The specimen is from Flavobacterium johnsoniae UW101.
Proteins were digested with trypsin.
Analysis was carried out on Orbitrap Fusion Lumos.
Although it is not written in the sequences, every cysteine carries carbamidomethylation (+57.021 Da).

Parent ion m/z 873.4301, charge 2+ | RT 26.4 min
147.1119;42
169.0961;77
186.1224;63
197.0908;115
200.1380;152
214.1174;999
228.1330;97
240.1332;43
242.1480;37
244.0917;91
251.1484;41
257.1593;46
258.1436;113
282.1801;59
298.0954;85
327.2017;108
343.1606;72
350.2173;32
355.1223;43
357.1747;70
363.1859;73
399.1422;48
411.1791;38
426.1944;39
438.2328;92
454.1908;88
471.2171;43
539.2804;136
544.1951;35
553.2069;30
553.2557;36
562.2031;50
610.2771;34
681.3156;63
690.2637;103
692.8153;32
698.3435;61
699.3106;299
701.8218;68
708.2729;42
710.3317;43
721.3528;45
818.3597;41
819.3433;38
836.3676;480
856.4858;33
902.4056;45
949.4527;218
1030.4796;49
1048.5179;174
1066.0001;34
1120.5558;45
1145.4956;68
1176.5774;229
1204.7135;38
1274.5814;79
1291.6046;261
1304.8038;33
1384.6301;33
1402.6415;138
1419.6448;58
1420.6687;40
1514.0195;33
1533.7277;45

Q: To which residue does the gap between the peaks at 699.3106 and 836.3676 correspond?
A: gap=137.0570; residue=histidine (H); residue mass=137.0589

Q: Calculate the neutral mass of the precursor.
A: By the relation M = (m/z − 1.00728) × 2, M is 1744.846 Da.

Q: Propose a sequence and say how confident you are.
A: VNIQDGAVIHCTYQK
Posterior probability: 0.99

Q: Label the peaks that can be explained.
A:
147.1119,y1
438.2328,y3
539.2804,y4
699.3106,y5
836.3676,y6
949.4527,y7
1048.5179,y8
1176.5774,y10
1291.6046,y11
710.3317,y12++
214.1174,b2
327.2017,b3
698.3435,b7
257.1593,y2-H2O
258.1436,y2-NH3
818.3597,y6-H2O
819.3433,y6-NH3
1274.5814,y11-NH3
1402.6415,y12-NH3
701.8218,y12-NH3++
197.0908,b2-NH3
553.2557,b5-NH3
610.2771,b6-NH3
681.3156,b7-NH3
186.1224,a2
200.1380,internal NI-CO
228.1330,internal NI
242.1480,internal IQ
244.0917,internal QD
251.1484,internal IH
298.0954,internal HC
343.1606,internal DGAV
350.2173,internal VIH
357.1747,internal IQD
399.1422,internal HCT
411.1791,internal IHC
471.2171,internal NIQD
553.2069,internal CTYQ
562.2031,internal HCTY

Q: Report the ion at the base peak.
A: The m/z 214.1174 peak is b2, meaning the first 2 residues (VN), charge 1+.

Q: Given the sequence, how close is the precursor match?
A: Expected m/z 873.4356; deviation -6.3 ppm.

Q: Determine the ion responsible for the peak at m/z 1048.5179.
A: m/z 1048.5179 represents y8, namely the last 8 residues (VIHCTYQK), charge 1+.